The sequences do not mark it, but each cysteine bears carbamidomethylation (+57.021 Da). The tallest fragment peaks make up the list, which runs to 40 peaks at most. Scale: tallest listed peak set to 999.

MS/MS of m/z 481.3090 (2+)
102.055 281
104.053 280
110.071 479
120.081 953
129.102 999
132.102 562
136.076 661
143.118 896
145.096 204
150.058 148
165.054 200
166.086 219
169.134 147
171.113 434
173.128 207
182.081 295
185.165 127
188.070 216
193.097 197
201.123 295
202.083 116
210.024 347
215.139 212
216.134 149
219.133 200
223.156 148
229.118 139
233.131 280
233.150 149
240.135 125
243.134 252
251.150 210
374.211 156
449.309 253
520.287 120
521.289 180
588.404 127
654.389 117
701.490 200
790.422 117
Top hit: M(+15.99)LIKVKTL
Estimated probability: 98%
Error: -0.8 ppm
Cleavages seen: 4 of 7
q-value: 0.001
Protein: Ubiquitin-like protein NEDD8 (NEDD8, Q15843)
Location: 1-8
Taxon: Homo sapiens
Observed mass: 960.603 Da
Order not fixed by the main ion series: M1-L2, K4-K6
Explained peaks:
132.10,y1+
233.13,a2+
104.05,M immonium
449.31,prec-CH4SO++
215.14,y2-H2O+
701.49,y6+
374.21,b3+
233.15,y2+
588.40,y5+

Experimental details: The sample was taken from Homo sapiens. Proteins were digested with chymotrypsin. Instrument used: Q Exactive Plus. Fragmentation used: HCD.